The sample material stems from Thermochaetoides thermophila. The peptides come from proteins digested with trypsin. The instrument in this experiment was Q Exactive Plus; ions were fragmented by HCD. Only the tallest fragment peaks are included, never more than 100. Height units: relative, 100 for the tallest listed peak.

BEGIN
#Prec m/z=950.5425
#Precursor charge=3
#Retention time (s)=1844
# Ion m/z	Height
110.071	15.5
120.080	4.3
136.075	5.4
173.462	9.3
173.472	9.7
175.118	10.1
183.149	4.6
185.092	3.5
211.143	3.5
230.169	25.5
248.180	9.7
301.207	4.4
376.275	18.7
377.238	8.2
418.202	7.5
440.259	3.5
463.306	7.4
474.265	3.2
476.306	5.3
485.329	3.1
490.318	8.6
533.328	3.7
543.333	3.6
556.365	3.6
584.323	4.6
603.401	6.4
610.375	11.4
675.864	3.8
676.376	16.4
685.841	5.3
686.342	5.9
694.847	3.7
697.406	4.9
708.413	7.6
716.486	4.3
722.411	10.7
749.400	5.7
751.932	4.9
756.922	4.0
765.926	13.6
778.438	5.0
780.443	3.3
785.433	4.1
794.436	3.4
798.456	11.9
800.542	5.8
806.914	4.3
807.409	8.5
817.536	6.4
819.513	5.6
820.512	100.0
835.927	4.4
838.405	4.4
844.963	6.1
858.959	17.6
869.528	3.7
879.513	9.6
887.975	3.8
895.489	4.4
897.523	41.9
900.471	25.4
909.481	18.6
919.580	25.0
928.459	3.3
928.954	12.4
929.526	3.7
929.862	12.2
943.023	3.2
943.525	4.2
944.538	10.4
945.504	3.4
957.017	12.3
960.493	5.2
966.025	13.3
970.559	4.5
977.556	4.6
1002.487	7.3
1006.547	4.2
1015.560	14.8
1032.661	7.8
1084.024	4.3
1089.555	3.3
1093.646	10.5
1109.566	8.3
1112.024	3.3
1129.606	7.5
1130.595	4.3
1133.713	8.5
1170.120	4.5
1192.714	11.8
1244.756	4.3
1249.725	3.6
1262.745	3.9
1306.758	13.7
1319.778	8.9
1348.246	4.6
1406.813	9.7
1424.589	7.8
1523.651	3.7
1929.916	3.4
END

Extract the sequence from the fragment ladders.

At charge 3+, a precursor m/z of 950.5425 gives a neutral mass of 2848.606 Da.

y series (read from the C-terminus; start 19.018, water plus a proton):
y1 376.275: +357.257 = K(+229.16)
y2 463.306: +87.031 = S
y3 610.375: +147.069 = F
y5 820.512: +210.137 = a gap that could be L/I + P
y6 919.580: +99.068 = V
y7 1032.661: +113.081 = L/I
y8 1133.713: +101.052 = T
y9 1262.745: +129.032 = E
y10 1319.778: +57.033 = G
y11 1406.813: +87.035 = S
From the last y ion to the whole peptide (MH+): 1442.80 = a gap, not read here

Stepping through the b ions from the N-terminus, beginning from a proton (1.007):
b? 584.323: +583.316 = a gap, not read here
b? 697.406: +113.083 = L/I
b? 798.456: +101.050 = T
b? 897.523: +99.067 = V
b? 1093.646: +196.123 = a gap that could be P + V
b? 1192.714: +99.068 = V
b? 1249.725: +57.011 = G
b? 1306.758: +57.033 = G

The complement of y 1406.813 lies 137.05 from b 1306.758: H

So far the sequence reads {583.316}LTV{196.123}VGGHSGETLV{210.137}FSK[TMT6plex], with masses in place of the unread parts. L is written for L/I.

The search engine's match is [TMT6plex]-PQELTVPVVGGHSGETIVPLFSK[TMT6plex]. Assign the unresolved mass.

583.316 Da is [TMT6plex]-PQE, whose residues add up to 583.317.
196.123 Da is PV, whose residues add up to 196.121.
210.137 Da is PL, whose residues add up to 210.137.
The peptide's calculated mass is 2848.610 Da.

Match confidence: very high, 99%
What each peak is: 110.071 = imm H, 120.080 = imm F, 183.149 = internal PL-CO, 211.143 = internal PL, 230.169 = intact tag, 376.275 = y1, 463.306 = y2, 584.323 = b3, 610.375 = y3, 697.406 = b4, 722.411 = b12++, 756.922 = b13-H2O++, 765.926 = b13++, 780.443 = b5-H2O, 785.433 = b14-H2O++, 794.436 = b14++, 798.456 = b5, 820.512 = y5, 858.959 = b15++, 869.528 = a6, 879.513 = b6-H2O, 897.523 = b6, 900.471 = b16-H2O++, 909.481 = b16++, 919.580 = y6, 944.538 = precursor-H2O+++, 957.017 = b17-H2O++, 966.025 = b17++, 977.556 = b7-NH3, 1006.547 = b18-H2O++, 1015.560 = b18++, 1032.661 = y7, 1093.646 = b8, 1133.713 = y8, 1192.714 = b9, 1249.725 = b10, 1262.745 = y9, 1306.758 = b11, 1319.778 = y10, 1406.813 = y11